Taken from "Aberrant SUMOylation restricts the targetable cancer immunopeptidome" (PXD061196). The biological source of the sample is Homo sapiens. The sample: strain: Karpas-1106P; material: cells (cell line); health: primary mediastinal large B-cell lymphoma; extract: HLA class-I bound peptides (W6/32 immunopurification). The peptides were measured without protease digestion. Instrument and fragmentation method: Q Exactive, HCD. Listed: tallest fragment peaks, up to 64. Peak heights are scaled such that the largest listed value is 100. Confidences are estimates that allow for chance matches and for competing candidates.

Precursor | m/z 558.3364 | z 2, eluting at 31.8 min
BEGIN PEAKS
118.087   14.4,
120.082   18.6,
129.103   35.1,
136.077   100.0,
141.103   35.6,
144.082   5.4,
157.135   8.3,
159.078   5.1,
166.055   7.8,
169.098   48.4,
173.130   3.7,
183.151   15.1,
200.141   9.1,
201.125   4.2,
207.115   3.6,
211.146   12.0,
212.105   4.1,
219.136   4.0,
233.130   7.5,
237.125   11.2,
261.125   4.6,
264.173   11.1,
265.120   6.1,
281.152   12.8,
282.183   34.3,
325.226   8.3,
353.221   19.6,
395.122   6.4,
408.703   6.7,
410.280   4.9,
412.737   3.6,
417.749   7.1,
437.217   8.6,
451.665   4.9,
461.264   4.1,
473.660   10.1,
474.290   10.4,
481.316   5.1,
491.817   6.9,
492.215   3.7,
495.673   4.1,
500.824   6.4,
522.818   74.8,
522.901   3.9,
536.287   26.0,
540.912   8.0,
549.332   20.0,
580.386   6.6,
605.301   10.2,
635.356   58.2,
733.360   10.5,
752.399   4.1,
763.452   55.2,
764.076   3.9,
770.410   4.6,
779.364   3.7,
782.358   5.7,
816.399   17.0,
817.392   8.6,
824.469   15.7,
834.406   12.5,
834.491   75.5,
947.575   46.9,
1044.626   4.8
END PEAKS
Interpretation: APLAKVVFRD
Confidence: 99%
Also possible: none found
Mods: none
Formula: C52H86N14O13
Monoisotopic mass: 1114.6499 Da
Precursor error: +7.5 ppm
Matched intensity: 61%
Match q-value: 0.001
From protein: Large ribosomal subunit protein uL2 (RPL8, P62917)
Organism: Homo sapiens
Labelled peaks: 437.217 is y(3); 536.287 is y(4); 635.356 is y(5); 763.452 is y(6); 834.491 is y(7); 417.749 is y(7)(2+); 947.575 is y(8); 474.290 is y(8)(2+); 1044.626 is y(9); 522.818 is y(9)(2+); 169.098 is b(2); 282.183 is b(3); 353.221 is b(4); 481.316 is b(5); 580.386 is b(6); 491.817 is b(9)(2+); 264.173 is b(3)-18; 141.103 is a(2); 325.226 is a(4); 549.332 is p-18(2+); 183.151 is internal PL-28; 200.141 is internal AK; 211.146 is internal PL; 410.280 is internal PLAK; 120.082 is immonium F